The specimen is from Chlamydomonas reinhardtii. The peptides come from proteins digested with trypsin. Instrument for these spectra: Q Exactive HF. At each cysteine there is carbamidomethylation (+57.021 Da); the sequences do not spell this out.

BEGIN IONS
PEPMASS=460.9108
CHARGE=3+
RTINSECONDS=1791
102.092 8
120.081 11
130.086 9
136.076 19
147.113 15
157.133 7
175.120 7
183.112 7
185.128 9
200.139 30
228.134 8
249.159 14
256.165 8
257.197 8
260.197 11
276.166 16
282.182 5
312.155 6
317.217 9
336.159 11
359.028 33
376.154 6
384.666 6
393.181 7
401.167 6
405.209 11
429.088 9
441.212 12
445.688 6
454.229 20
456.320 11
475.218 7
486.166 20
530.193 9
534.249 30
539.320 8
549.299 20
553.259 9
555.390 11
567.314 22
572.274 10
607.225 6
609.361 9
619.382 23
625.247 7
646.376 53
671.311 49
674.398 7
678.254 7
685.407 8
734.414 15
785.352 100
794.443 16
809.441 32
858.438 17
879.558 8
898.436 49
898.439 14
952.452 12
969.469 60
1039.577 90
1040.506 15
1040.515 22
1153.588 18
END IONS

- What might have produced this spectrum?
  NLLAALNHEETR
Match confidence: confident
Competing matches: none in contention

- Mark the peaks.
  175.120 = y1+; 200.139 = a2+; 228.134 = b2+; 256.165 = internal-LAA; 276.166 = y2+; 336.159 = y5++; 384.666 = y6-NH3++; 393.181 = y6++; 405.209 = y3+; 441.212 = y7-NH3++; 534.249 = y4+; 671.311 = y5+; 785.352 = y6+; 898.439 = y7+; 952.452 = y8-NH3+; 969.469 = y8+; 1040.515 = y9+; 1153.588 = y10+

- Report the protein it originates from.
  Porphobilinogen deaminase, chloroplastic (CHLRE_16g663900v5, A8JFB1), residues 255 to 266.

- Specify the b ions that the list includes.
  b2.

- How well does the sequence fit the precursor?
  The mass error is -3.7 ppm, as the calculated m/z is 460.9125.

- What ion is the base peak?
  Ion: y6+. m/z: 785.352. Corresponds to the last 6 residues (NHEETR), charge 1+.